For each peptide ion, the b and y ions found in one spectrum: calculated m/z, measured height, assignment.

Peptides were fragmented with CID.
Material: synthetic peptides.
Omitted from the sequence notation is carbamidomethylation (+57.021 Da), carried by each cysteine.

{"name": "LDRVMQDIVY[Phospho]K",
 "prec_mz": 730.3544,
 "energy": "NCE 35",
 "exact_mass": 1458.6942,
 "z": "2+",
 "peaks": [[372.20,7,"b6^2"],[385.22,15,"b3"],[390.14,100,"y2"],[429.71,3,"b7^2"],[484.29,12,"b4"],[486.25,3,"b8^2"],[489.21,37,"y3"],[535.79,1,"b9^2"],[602.29,53,"y4"],[615.33,16,"b5"],[616.30,74,"y9^2"],[657.30,3,"b10^2"],[673.81,5,"y10^2"],[717.32,11,"y5"],[743.39,19,"b6"],[858.41,83,"b7"],[971.50,49,"b8"],[976.42,20,"y7"],[1070.57,86,"b9"],[1075.49,9,"y8"],[1313.60,18,"b10"]]}

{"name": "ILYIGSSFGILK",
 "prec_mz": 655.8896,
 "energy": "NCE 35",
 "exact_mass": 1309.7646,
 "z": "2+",
 "peaks": [[227.18,23,"b2"],[260.20,8,"y2"],[332.71,3,"y6^2"],[373.28,8,"y3"],[376.22,3,"y7^2"],[390.24,33,"b3"],[404.73,6,"y8^2"],[430.30,10,"y4"],[461.27,2,"y9^2"],[503.32,36,"b4"],[542.81,41,"y10^2"],[560.34,18,"b5"],[577.37,16,"y5"],[599.35,29,"y11^2"],[647.38,83,"b6"],[664.40,9,"y6"],[734.41,9,"b7"],[751.43,22,"y7"],[808.46,100,"y8"],[881.48,7,"b8"],[921.54,45,"y9"],[938.50,9,"b9"],[1051.58,12,"b10"],[1084.60,73,"y10"],[1164.67,9,"b11"],[1197.69,2,"y11"]]}

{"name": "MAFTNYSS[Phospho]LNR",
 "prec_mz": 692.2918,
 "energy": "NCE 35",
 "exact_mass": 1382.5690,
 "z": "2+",
 "peaks": [[203.08,4,"b2"],[289.16,14,"y2"],[350.15,36,"b3"],[402.25,14,"y3"],[410.17,3,"y6^2"],[451.20,23,"b4"],[467.19,3,"y7^2"],[517.72,5,"y8^2"],[565.24,19,"b5"],[569.24,29,"y4"],[591.25,100,"y9^2"],[626.77,31,"y10^2"],[656.28,69,"y5"],[728.31,31,"b6"],[815.34,9,"b7"],[819.34,52,"y6"],[933.38,63,"y7"],[1034.43,63,"y8"],[1095.42,3,"b9"],[1181.50,20,"y9"],[1209.46,4,"b10"],[1252.54,3,"y10"]]}

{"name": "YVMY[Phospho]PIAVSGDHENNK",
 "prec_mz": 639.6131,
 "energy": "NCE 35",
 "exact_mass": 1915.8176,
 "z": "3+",
 "peaks": [[263.14,6,"b2"],[321.15,1,"y5^2"],[375.20,4,"y3"],[394.18,1,"b3"],[450.69,3,"y8^2"],[500.23,2,"y9^2"],[535.75,3,"y10^2"],[592.29,1,"y11^2"],[756.33,2,"y6"],[762.33,13,"y13^2"],[813.35,2,"y7"],[827.85,100,"y14^2"],[847.35,1,"b6"],[877.38,4,"y15^2"],[900.38,6,"y8"],[918.38,2,"b7"],[999.45,2,"y9"],[1017.45,2,"b8"],[1070.49,2,"y10"],[1280.62,1,"y12"]]}